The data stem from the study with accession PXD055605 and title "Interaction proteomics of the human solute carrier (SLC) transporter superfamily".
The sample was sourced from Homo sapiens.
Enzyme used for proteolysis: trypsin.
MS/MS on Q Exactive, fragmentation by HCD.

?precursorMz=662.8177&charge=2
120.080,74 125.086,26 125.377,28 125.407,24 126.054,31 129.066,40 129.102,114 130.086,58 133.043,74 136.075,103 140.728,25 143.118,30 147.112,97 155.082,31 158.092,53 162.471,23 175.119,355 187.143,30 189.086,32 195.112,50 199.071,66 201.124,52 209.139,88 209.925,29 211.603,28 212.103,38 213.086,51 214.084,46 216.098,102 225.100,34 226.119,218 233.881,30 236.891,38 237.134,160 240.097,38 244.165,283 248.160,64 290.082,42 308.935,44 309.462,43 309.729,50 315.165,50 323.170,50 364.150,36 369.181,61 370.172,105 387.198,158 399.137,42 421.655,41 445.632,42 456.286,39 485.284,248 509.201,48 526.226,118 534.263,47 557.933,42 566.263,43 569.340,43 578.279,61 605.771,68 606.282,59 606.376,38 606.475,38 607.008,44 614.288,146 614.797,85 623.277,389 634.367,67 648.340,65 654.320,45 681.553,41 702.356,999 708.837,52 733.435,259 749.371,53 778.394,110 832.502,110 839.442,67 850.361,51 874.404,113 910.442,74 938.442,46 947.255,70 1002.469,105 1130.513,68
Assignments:
702.356	y6
623.277	b6
175.119	y1
387.198	y3
614.288	y11++
526.226	int. PQQGD
874.404	y8
1002.469	y9
370.172	y3-NH3
120.080	imm. F
910.442	a9
605.771	y11-NH3++
1130.513	y10
158.092	y1-NH3
195.112	b2
323.170	b3
534.263	y4
938.442	b9
Proposed peptide: PPQQGDPAFPDR [secure, 99%]
Share of listed intensity explained: 41%; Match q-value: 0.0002; Protein: Rho-related GTP-binding protein RhoU (RHOU, Q7L0Q8); Location: 2-13; Taxon: Homo sapiens; Neutral mass: 1323.621 Da